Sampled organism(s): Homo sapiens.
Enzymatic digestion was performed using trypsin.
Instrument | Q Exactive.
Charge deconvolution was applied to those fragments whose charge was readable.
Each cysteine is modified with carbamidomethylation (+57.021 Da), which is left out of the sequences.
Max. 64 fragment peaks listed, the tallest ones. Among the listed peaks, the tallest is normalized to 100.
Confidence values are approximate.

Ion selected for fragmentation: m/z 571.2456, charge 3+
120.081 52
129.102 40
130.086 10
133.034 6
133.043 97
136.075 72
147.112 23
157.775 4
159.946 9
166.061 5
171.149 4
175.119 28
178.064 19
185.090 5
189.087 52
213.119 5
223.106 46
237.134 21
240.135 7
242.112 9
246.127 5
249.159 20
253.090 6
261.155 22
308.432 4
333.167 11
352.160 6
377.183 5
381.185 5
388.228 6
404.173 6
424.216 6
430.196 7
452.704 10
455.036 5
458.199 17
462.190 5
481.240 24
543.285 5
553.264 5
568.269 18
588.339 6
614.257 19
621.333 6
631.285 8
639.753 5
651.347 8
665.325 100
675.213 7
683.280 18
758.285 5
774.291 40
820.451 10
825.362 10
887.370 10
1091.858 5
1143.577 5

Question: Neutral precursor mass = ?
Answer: The expression (m/z − 1.00728) × 3 evaluates to 1710.715 Da.

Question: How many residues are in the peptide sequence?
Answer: 15 residues long.

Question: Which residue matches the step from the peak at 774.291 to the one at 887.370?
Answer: The spacing of 113.079 matches leucine or isoleucine (L/I), whose residue mass is 113.084.

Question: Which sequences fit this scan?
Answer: VHDFDCLCPSGYGGK - 0.99

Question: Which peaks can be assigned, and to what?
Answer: [(120.081, "imm(F)"), (129.102, "y1-H2O"), (130.086, "y1-NH3"), (133.043, "imm(C(cam))"), (136.075, "imm(Y)"), (147.112, "y1"), (185.090, "int. PS"), (237.134, "b2"), (242.112, "int. PSG"), (261.155, "y3"), (333.167, "y7²⁺"), (352.160, "b3"), (404.173, "y8-H2O²⁺"), (424.216, "y4"), (481.240, "y5"), (568.269, "y6"), (614.257, "b5"), (665.325, "y7"), (774.291, "b6"), (825.362, "y8"), (887.370, "b7")]

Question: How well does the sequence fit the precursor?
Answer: theoretical_mz=571.2450; error=+1.1 ppm.

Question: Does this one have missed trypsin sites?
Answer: Missed cleavages: none.

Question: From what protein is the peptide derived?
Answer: Protein delta homolog 2 (DLK2, Q6UY11), residues 231 to 245.